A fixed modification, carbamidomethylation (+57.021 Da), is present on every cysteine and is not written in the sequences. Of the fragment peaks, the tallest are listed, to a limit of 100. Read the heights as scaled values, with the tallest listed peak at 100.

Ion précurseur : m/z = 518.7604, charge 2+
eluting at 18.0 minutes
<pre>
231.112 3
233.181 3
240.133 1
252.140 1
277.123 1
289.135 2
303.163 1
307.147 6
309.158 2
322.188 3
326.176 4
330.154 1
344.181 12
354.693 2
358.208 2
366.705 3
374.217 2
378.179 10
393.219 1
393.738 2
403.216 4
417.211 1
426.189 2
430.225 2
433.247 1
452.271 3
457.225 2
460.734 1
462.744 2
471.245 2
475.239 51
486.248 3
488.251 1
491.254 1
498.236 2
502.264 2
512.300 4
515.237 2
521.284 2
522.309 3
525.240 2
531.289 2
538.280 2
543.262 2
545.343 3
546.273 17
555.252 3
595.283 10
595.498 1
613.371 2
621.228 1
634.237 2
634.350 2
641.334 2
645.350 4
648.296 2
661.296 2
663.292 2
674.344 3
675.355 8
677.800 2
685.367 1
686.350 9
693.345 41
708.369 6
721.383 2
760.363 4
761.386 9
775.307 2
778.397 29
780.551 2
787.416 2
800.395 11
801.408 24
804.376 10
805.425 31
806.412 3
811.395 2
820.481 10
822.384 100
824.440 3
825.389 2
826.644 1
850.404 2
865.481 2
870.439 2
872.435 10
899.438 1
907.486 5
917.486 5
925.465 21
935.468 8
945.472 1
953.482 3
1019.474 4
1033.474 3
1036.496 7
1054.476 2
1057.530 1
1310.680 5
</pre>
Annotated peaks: 822.384 y7+, 475.239 y4+, 693.345 y6+, 546.273 y5+, 344.181 b3+, 378.179 y3+, 804.376 y7-H2O+, 935.468 y8+, 307.147 y2+, 326.176 b3-H2O+, 457.225 y4-H2O+, 289.135 y2-H2O+, 641.334 b6-H2O+, 240.133 APA internal, 491.254 b4+
Top candidate: TLEFAPACK (99%)
PTMs: only the fixed ones
Monoisotopic mass: 1035.5059 Da
Precursor mass error: +0.3 ppm
Share of listed intensity explained: 44%
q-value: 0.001
Order taken from the database: C8-K9

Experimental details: Sampled organism(s): Phytophthora nicotianae. Conditions of this sample: material: zoospore flagella membrane fraction; time: zoospore stage; medium: V8 liquid medium, then 2% water agar for 7 days, zoospores released in water; extract: membrane-enriched (Mem-PER), SDS-PAGE gel band in-gel tryptic digest. Proteins were proteolysed with trypsin. Instrument for these spectra: timsTOF Pro.